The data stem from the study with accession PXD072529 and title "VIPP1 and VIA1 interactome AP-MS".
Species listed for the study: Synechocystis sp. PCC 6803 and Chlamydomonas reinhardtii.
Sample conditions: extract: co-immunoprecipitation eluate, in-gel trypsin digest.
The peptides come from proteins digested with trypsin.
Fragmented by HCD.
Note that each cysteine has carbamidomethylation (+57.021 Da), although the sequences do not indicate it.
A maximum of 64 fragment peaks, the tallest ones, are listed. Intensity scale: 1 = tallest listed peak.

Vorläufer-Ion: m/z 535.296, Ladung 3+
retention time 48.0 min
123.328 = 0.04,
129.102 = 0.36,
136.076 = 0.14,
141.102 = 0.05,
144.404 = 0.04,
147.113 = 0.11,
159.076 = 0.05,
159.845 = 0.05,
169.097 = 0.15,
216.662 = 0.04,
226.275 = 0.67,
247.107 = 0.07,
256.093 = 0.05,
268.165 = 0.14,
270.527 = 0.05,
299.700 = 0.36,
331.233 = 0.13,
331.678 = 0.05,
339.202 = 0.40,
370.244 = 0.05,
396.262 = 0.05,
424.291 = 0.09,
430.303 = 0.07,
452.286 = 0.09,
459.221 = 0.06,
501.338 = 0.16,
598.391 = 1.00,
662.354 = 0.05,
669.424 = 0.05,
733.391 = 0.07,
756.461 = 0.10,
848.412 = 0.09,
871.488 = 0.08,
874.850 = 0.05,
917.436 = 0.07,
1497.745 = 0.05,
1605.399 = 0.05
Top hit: LKQYEADSAPAVALK (99%)
Modified residues: none; Monoisotopic mass: 1602.8617 Da; Intensity explained: 75%; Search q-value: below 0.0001; Source protein: Photosystem I reaction center subunit III, chloroplastic (PSAF, P12356); Protein's organism: Chlamydomonas reinhardtii; Precursor neutral mass: 1602.866 Da; Order taken from the database: L1-Q3, Y4-E5, A13-L14
Explained peaks:
129.102 → y_1-H2O
136.076 → Imm-Y
141.102 → internal-AP-CO
147.113 → y_1
159.076 → internal-SA
169.097 → internal-AP
268.165 → internal-PAV
299.700 → y_6++
331.233 → y_3
331.678 → b_5++
339.202 → internal-APAV
370.244 → b_3
430.303 → y_4
452.286 → internal-PAVAL
459.221 → b_8-H2O++
501.338 → y_5
598.391 → y_6
662.354 → b_5
669.424 → y_7
733.391 → b_6
756.461 → y_8
848.412 → b_7
871.488 → y_9
917.436 → b_8-H2O